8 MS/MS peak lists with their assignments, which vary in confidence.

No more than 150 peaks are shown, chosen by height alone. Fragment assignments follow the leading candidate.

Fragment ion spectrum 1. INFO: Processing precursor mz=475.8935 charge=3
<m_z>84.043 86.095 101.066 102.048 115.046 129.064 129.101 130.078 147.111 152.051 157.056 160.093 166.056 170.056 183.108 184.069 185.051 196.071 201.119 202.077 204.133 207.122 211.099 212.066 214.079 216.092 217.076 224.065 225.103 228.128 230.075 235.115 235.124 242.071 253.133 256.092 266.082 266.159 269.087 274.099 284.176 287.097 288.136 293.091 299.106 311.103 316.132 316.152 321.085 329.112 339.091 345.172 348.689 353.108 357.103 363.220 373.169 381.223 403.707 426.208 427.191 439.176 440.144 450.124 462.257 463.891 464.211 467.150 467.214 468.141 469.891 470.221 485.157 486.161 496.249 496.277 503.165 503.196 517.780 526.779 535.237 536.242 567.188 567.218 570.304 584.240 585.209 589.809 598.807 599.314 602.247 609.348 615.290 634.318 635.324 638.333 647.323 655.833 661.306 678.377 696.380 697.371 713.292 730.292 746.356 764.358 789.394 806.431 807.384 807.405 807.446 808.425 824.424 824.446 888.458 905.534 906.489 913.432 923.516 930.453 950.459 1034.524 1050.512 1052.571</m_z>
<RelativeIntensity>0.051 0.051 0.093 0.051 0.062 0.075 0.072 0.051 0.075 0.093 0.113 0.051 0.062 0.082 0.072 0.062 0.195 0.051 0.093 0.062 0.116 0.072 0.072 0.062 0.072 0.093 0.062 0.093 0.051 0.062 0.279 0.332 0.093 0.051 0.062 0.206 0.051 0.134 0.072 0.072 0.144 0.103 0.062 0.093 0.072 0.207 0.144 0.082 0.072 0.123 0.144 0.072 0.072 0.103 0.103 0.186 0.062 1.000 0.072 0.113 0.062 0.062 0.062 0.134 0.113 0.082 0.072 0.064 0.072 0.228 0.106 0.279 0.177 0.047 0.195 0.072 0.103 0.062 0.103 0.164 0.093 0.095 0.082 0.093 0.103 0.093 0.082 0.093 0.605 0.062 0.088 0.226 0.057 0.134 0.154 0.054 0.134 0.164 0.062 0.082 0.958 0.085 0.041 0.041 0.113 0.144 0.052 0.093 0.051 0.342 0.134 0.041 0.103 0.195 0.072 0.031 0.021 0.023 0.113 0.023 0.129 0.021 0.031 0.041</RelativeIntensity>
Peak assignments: 147.11 is y1, 284.18 is y2, 381.22 is y3, 496.25 is y4, 609.35 is y5, 696.38 is y6, 348.69 is y6(2+), 824.42 is y7, 462.26 is y8(2+), 526.78 is y9(2+), 598.81 is y11(2+), 230.08 is b2, 287.10 is b3, 503.17 is b5, 602.25 is b6, 730.29 is b7, 806.43 is y7-H2O, 807.41 is y7-NH3, 403.71 is y7-H2O(2+), 1034.52 is y9-H2O, 212.07 is b2-H2O, 269.09 is b3-H2O, 357.10 is b4-NH3, 485.16 is b5-H2O, 584.24 is b6-H2O, 585.21 is b6-NH3, 469.89 is precursor-H2O(3+), 470.22 is precursor-NH3(3+), 316.15 is internal SEV, 373.17 is internal GSEV, 86.10 is imm(L/I), 486.16 is b5-H2O 13C, 599.31 is y11(2+) 13C
Assignment: NN(+0.98)GSEVQSLDPHK
Chance of being right: 60%
Could also be: N(+0.98)NGSEVQSLDPHK (confidence 40%)
The doubt is over which residue is modified.

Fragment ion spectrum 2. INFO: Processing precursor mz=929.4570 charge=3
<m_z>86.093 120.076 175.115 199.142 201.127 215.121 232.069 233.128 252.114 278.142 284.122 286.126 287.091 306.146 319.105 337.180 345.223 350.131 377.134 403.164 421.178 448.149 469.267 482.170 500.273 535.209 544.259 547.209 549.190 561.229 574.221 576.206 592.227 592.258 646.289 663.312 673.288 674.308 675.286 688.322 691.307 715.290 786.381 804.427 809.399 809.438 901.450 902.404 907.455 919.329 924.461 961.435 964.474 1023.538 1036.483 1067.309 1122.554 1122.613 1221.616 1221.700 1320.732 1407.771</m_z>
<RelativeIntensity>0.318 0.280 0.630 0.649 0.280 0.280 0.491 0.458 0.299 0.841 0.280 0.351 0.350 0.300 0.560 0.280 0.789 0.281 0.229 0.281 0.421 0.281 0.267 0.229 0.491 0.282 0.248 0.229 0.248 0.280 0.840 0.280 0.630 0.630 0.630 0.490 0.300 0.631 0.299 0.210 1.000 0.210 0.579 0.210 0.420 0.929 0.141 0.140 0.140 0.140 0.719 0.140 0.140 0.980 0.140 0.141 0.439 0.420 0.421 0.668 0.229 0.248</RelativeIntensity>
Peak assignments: 345.22 is y3, 924.46 is y8, 1320.73 is y12, 1407.77 is y13, 306.15 is b2, 421.18 is b3, 535.21 is b4, 592.23 is b5, 691.31 is b6, 403.16 is b3-H2O, 574.22 is b5-H2O, 673.29 is b6-H2O, 786.38 is b7-H2O, 663.31 is a6, 448.15 is internal C(+57.02)ASE
Assignment: (+57.02)-TFDNGVIC(+57.02)ASEQSVVVVDSVYDAVR
Chance of being right: 40%
Could also be: something unlisted (confidence 60%)

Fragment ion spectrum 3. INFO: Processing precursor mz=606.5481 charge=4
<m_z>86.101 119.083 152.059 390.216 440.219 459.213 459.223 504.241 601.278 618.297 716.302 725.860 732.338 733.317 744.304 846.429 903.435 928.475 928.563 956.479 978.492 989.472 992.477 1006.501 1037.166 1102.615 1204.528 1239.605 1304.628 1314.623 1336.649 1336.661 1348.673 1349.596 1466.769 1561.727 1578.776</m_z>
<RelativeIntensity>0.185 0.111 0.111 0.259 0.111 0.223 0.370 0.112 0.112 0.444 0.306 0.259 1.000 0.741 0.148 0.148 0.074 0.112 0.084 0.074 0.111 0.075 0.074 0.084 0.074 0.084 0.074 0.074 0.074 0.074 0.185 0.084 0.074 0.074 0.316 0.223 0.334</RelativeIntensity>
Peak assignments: 390.22 is y3, 618.30 is y5, 732.34 is y6, 459.22 is b4, 1336.65 is b11, 725.86 is b12(2+), 1578.78 is b13, 846.43 is b14(2+), 903.44 is b15(2+), 601.28 is y5-NH3, 956.48 is y8-NH3, 1561.73 is b13-NH3
Assignment: TQTQLQQQ(+0.98)HLENQINNNSQR
Chance of being right: 20%
Could also be: TQTQLQQ(+0.98)QHLENQINNNSQR (confidence 15%); TQTQLQQQHLEN(+0.98)QINNNSQR (confidence 15%); TQTQLQ(+0.98)QQHLENQINNNSQR (confidence 15%); something unlisted (confidence 35%)
The doubt is over which residue is modified.

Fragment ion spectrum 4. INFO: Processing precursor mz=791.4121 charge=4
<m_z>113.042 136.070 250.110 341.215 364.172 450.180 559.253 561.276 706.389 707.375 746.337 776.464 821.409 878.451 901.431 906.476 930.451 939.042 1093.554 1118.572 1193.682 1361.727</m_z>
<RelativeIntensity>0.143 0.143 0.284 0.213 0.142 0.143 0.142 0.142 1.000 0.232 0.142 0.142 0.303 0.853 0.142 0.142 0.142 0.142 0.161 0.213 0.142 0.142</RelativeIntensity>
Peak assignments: 706.39 is y6, 821.41 is y7, 878.45 is y8, 1361.73 is y13, 341.22 is b3, 1118.57 is b10, 901.43 is b8-NH3
Assignment: QLVYEGLDSLNEFGYAAVVTLGDPALYSR picked at isotope +2
Chance of being right: 55%
Could also be: something unlisted (confidence 45%)

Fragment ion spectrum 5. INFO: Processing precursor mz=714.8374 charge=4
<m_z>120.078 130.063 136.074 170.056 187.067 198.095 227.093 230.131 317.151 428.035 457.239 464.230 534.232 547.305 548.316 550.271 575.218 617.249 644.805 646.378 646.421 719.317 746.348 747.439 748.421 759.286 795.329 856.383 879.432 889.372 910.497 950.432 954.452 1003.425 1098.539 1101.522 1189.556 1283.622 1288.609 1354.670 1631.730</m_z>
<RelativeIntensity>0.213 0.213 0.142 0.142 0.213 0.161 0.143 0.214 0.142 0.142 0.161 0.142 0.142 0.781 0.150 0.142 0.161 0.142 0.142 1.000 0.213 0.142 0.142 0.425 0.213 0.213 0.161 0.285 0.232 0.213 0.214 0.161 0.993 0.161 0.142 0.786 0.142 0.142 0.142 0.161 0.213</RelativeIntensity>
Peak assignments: 547.31 is y5, 646.38 is y6, 910.50 is y8, 457.24 is b5, 954.45 is b10, 1101.52 is b11, 1631.73 is b16, 120.08 is imm(F), 136.07 is imm(Y)
Assignment: AAGEKPEN(+0.98)GVFWESAGEGEYTVADITK
Chance of being right: 80%
Could also be: something unlisted (confidence 20%)

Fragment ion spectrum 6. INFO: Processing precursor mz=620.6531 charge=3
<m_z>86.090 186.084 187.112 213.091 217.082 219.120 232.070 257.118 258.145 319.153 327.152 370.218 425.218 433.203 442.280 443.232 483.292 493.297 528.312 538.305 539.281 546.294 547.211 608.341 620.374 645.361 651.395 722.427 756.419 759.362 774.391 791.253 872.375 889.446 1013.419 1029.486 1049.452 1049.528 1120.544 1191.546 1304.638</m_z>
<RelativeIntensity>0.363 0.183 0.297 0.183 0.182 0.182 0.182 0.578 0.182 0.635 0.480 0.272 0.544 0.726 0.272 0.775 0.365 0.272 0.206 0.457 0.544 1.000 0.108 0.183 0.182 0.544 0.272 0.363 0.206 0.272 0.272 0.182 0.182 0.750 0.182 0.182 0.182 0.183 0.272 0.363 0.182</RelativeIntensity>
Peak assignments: 433.20 is y4, 546.29 is y5, 645.36 is y6, 774.39 is y7, 889.45 is y8, 1049.45 is y9, 1191.55 is y11, 1304.64 is y12, 187.11 is b2, 258.15 is b3, 443.23 is b5, 425.22 is b5-H2O, 538.31 is b6-H2O, 539.28 is b6-NH3, 651.40 is b7-H2O, 722.43 is b8-H2O
Assignment: SVANAIIAAC(+57.02)DEVLNN(+0.98)GK
Chance of being right: 85%
Could also be: SVANAIIAAC(+57.02)DEVLN(+0.98)NGK (confidence 10%)
The doubt is over which residue is modified.

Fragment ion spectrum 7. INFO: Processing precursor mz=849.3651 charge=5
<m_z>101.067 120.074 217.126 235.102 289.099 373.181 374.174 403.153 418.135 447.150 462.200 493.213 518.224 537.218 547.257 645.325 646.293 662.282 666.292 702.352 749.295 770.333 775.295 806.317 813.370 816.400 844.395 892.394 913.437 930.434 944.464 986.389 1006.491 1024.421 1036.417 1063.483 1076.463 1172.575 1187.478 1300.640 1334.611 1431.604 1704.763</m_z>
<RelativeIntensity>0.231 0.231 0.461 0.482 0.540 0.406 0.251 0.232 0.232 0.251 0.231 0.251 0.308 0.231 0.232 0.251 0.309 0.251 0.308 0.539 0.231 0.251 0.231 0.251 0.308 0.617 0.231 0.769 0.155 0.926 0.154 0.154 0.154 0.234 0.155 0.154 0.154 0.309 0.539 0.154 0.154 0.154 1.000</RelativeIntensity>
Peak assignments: 645.33 is y6, 702.35 is y7, 816.40 is y8, 930.43 is y10, 1704.76 is y17, 666.29 is b5, 813.37 is b6, 1187.48 is b10, 1431.60 is b12, 547.26 is internal PFQSS
Assignment: N(+0.98)FQQFFGDDSPFC(+57.02)QEGSPFQSSPFC(+57.02)QGGQGGNGGGQQQK
Chance of being right: 35%
Could also be: NFQQ(+0.98)FFGDDSPFC(+57.02)QEGSPFQSSPFC(+57.02)QGGQGGNGGGQQQK (confidence 15%); NFQ(+0.98)QFFGDDSPFC(+57.02)QEGSPFQSSPFC(+57.02)QGGQGGNGGGQQQK (confidence 10%); something unlisted (confidence 40%)
The doubt is over which residue is modified.

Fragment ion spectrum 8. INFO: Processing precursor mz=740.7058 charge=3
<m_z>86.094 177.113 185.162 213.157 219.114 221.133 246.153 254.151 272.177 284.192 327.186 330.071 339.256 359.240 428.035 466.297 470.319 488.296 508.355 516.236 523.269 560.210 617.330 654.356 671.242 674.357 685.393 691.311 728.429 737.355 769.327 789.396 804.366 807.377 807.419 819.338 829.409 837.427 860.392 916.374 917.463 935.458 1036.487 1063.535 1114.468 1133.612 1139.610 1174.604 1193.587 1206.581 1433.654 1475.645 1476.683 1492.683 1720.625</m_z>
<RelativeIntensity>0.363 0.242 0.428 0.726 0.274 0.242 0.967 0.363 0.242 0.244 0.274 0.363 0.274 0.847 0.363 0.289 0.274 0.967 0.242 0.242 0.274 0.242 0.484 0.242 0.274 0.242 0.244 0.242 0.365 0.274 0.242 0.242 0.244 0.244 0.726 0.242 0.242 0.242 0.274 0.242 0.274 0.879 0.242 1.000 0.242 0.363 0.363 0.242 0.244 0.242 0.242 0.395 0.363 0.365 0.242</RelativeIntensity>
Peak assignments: 246.15 is y2, 359.24 is y3, 617.33 is y5, 935.46 is y7, 1063.54 is y8, 1492.68 is y12, 213.16 is b2, 728.43 is b7, 789.40 is y6-H2O, 917.46 is y7-H2O, 1475.65 is y12-NH3, 860.39 is y14-NH3(2+), 466.30 is b5-H2O, 185.16 is a2, 86.09 is imm(L/I)
Assignment: VLIASIMGENEQQW(+3.99)EELAR
Chance of being right: 40%
Could also be: something unlisted (confidence 60%)

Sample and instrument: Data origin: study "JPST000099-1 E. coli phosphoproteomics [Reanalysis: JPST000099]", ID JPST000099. The biological material was derived from Escherichia coli. Proteolytic enzyme: trypsin. Analysis was carried out on TripleTOF 5600.